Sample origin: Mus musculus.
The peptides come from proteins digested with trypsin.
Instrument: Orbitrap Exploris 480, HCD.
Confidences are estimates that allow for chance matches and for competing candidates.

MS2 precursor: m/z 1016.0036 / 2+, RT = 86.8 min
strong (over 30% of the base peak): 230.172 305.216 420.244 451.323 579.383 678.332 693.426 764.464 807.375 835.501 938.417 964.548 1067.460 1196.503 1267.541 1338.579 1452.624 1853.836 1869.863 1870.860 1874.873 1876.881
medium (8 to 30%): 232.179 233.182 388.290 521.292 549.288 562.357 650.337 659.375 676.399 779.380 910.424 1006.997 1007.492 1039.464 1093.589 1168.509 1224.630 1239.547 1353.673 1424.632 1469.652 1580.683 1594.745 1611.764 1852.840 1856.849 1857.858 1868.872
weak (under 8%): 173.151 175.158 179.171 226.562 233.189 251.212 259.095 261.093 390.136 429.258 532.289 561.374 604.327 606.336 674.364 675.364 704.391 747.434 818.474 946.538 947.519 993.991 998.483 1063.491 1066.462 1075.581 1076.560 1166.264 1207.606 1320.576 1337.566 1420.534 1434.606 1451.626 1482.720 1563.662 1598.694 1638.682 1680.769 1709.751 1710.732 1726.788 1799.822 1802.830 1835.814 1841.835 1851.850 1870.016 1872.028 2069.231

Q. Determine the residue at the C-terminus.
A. K = lysine.

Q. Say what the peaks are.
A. [(451.323, "y1 +K[TMTpro]"), (579.383, "y2 +Q"), (693.426, "y3 +N"), (764.464, "y4 +A"), (835.501, "y5 +A"), (964.548, "y6 +E"), (1093.589, "y7 +E"), (1224.630, "y8 +M"), (1353.673, "y9 +E"), (1482.720, "y10 +E"), (1611.764, "y11 +E"), (420.244, "b1 +[TMTpro]-D"), (549.288, "b2 +E"), (678.332, "b3 +E"), (807.375, "b4 +E"), (938.417, "b5 +M"), (1067.460, "b6 +E"), (1196.503, "b7 +E"), (1267.541, "b8 +A"), (1338.579, "b9 +A"), (1452.624, "b10 +N"), (1580.683, "b11 +Q"), (561.374, "y2-H2O"), (562.357, "y2-NH3"), (676.399, "y3-NH3"), (747.434, "y4-NH3"), (818.474, "y5-NH3"), (946.538, "y6-H2O"), (947.519, "y6-NH3"), (1075.581, "y7-H2O"), (1076.560, "y7-NH3"), (1207.606, "y8-NH3"), (1594.745, "y11-NH3"), (1320.576, "b9-H2O"), (1434.606, "b10-H2O"), (1563.662, "b11-NH3"), (521.292, "a2"), (650.337, "a3"), (779.380, "a4"), (910.424, "a5"), (1039.464, "a6"), (1168.509, "a7"), (1239.547, "a8"), (1424.632, "a10"), (1006.997, "precursor-H2O++"), (1007.492, "precursor-NH3++"), (259.095, "internal EE"), (261.093, "internal EM"), (390.136, "internal EEM"), (305.216, "cleaved tag")]

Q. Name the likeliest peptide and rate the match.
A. [TMTpro]-DEEEMEEAANQK[TMTpro] (prob. 0.99)

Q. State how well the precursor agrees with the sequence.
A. The calculated value is m/z 1015.9952, and the resulting error is +8.2 ppm.

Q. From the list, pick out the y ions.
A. y1, y2, y3, y4, y5, y6, y7, y8, y9, y10 and y11.

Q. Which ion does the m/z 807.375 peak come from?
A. m/z 807.375 is identified as b4, representing the first 4 residues (DEEE), charge 1+.